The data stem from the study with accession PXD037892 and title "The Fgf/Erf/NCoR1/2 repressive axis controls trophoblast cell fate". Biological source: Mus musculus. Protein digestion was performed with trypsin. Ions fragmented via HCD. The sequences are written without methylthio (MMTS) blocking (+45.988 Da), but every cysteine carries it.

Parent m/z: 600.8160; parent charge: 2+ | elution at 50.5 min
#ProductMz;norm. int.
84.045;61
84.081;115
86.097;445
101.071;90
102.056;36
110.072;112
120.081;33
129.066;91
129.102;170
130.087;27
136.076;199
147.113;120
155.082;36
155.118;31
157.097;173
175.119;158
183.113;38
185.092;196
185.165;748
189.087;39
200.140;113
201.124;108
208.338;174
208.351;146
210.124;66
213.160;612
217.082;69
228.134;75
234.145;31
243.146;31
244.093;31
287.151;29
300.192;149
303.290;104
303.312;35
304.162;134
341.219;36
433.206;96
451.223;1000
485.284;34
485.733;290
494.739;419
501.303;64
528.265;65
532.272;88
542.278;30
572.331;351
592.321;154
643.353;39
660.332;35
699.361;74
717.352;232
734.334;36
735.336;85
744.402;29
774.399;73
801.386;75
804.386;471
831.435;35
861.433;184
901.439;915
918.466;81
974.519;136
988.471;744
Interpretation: VLSPSGQVEER
How sure: 99%
Mods: none; Error: +2.4 ppm; Explained intensity: 68%; Cleavages seen: 9 of 10; From protein: rRNA methyltransferase 3, mitochondrial (Mrm3, Q5ND52); Protein positions: 40-50; Organism: Mus musculus
Explained peaks:
mz,ion
451.223,y_8++
901.439,y_8
185.165,a_2
988.471,y_9
213.160,b_2
804.386,y_7
86.097,Imm-L/I
494.739,y_9++
485.733,y_9-H2O++
717.352,y_6
185.092,SP internal
157.097,SP-CO internal
175.119,y_1
300.192,b_3
304.162,y_2
201.124,LS internal
433.206,y_3
101.071,Imm-Q
532.272,y_4
84.045,Imm-E-H2O
183.113,LS-H2O internal
102.056,Imm-E
660.332,y_5
542.278,y_10-H2O++
Likely also present: QVLSGSEGPVTK [z=2] - y_1 147.113, b_2 228.134, b_3 341.219, y_5 501.303, y_8 774.399, y_9 861.433, y_10 974.519